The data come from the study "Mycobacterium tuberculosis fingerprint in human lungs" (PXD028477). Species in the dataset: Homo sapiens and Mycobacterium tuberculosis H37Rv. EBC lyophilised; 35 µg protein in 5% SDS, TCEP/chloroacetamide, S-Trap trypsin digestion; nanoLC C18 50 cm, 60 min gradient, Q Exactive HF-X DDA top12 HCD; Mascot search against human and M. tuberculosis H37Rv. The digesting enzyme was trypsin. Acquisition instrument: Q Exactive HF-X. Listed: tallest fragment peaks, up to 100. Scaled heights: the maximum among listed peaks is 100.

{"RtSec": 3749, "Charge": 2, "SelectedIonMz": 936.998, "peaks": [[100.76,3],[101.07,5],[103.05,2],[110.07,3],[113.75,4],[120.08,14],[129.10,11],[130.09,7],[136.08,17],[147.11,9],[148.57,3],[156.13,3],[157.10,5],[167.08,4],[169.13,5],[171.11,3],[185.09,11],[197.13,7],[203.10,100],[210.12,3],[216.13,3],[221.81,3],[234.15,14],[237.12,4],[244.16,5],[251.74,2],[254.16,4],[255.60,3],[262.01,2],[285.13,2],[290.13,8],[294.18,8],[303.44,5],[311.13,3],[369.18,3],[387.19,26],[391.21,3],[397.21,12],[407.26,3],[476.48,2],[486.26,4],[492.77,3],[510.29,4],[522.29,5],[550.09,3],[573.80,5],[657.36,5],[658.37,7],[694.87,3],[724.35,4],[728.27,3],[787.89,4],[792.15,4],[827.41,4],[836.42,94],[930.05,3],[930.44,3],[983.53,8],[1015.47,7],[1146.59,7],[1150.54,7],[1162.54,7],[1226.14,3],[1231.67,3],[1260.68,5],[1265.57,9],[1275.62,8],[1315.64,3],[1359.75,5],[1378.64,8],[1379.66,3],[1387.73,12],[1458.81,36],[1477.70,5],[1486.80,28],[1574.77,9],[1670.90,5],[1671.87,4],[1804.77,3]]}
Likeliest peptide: FSRPGLPVEYLQVPSPS
Conf.: 0.99
PTMs: none
Monoisotopic mass: 1871.9781 Da
Intensity explained: 44%
Bonds covered: 8 of 16
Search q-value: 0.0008
Neutral mass: 1871.981 Da
Termini: one end was not made by the enzyme
Residues whose order the peaks leave open: F1-R3, P4-L6, P7-E9, L11-Q12, P16-S17
Matched peaks: 101.07 is imm. Q, 120.08 is imm. F, 136.08 is imm. Y, 185.09 is y2-H2O+, 203.10 is y2+, 290.13 is y3+, 369.18 is y4-H2O+, 387.19 is y4+, 391.21 is b3+, 486.26 is y5+, 573.80 is b10++, 658.37 is b6+, 983.53 is b9+, 1146.59 is b10+, 1387.73 is b12+, 1458.81 is a13+, 1486.80 is b13+, 1670.90 is b15+